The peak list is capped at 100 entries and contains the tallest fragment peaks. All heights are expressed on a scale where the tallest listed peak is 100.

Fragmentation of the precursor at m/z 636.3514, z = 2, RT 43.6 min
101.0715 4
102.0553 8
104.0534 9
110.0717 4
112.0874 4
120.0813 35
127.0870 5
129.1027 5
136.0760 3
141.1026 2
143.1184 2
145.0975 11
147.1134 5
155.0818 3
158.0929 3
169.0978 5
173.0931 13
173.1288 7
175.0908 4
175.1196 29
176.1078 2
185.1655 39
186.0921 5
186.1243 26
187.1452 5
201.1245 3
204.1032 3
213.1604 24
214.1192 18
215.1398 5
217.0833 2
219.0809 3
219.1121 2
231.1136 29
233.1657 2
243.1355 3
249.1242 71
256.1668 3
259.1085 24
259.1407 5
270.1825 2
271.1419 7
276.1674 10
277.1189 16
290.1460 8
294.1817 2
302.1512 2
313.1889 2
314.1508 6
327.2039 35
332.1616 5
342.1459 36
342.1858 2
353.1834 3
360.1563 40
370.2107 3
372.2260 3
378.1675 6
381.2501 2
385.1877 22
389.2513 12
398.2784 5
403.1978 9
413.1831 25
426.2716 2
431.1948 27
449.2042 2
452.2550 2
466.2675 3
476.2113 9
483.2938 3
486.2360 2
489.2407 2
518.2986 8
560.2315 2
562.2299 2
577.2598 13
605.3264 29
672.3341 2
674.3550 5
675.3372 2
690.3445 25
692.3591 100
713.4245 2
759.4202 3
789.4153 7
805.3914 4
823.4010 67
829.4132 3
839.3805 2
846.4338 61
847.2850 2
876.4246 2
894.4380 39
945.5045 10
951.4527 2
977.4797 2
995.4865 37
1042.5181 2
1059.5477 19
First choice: LVNVGVLTGEDR
Est. probability: 99%
Matched intensity: 28% | Cleavages seen: 9 of 11 | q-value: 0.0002 | Residues the ladder does not order: L1-V2, G9-E10
Ions assigned:
- immonium E, 102.0553
- immonium R-NH3, 112.0874
- y1-NH3, 158.0929
- y1, 175.1196
- a2, 185.1655
- b2, 213.1604
- VGV internal, 256.1668
- GVL internal, 270.1825
- NVG internal, 271.1419
- y2, 290.1460
- VNV internal, 313.1889
- b3, 327.2039
- VNVG internal, 370.2107
- a4, 398.2784
- b4, 426.2716
- b5-NH3, 466.2675
- y4, 476.2113
- b5, 483.2938
- y5-NH3, 560.2315
- y5, 577.2598
- y6-H2O, 672.3341
- y6, 690.3445
- y7, 789.4153
- y8-NH3, 829.4132
- y8, 846.4338
- y9, 945.5045
- y10-NH3, 1042.5181
- y10, 1059.5477
Probably co-isolated: EFTAMSSELTR [z=2] - y2 276.1674, b2 277.1189, b3 378.1675, y3 389.2513, b4 449.2042, y4 518.2986, y5 605.3264, y6 692.3591, y7 823.4010, y8 894.4380, y9 995.4865

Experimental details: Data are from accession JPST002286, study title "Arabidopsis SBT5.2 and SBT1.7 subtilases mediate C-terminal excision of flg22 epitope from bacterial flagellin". Sample details: organism: Arabidopsis thaliana; strain: Columbia; material: submerged culture medium; genotype: wild type; medium: B5 liquid medium with 1% sucrose; extract: Lys-C/trypsin digest. Proteins were subjected to digestion with trypsin. Fragmentation by HCD; spectra measured on Q Exactive.